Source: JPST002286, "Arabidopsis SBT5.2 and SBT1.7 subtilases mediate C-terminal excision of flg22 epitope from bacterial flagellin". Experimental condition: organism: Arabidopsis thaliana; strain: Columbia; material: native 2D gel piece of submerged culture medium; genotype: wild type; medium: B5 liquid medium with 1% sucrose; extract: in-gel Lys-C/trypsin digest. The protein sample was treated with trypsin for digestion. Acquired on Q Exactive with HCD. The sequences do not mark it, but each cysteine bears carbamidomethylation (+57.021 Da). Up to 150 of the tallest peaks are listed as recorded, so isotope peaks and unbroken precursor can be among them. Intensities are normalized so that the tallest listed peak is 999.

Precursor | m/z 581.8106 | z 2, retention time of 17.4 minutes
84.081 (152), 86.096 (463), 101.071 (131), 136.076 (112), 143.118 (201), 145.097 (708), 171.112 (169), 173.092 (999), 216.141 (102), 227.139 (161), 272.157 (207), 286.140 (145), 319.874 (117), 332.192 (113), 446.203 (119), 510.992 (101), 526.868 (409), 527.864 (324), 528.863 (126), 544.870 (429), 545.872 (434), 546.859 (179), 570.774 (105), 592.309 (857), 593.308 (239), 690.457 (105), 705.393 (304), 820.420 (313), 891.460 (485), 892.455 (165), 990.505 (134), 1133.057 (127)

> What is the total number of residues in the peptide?
A total of 12 residues.

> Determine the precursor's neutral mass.
Result 1161.607 Da; calc: (m/z − 1.00728) × 2.

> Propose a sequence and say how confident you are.
TAVADIPYGGAK
Probability correct: 99%
Other candidates: none

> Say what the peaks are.
b_2 173.092; y_6 592.309; a_2 145.097; y_9 891.460; imm L/I 86.096; y_8 820.420; y_7 705.393; y_6 isotope 593.308; b_3 272.157; internal-AV-CO 143.118; internal-AV 171.112; imm K-NH3 84.081; internal-VAD 286.140; internal-PYGGA 446.203; y_4 332.192; imm Y 136.076

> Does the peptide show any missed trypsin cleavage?
There are none.

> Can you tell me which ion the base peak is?
The ion at m/z 173.092 is b_2, corresponding to the first 2 residues (TA), charge 1+.

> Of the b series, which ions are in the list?
b2 and b3.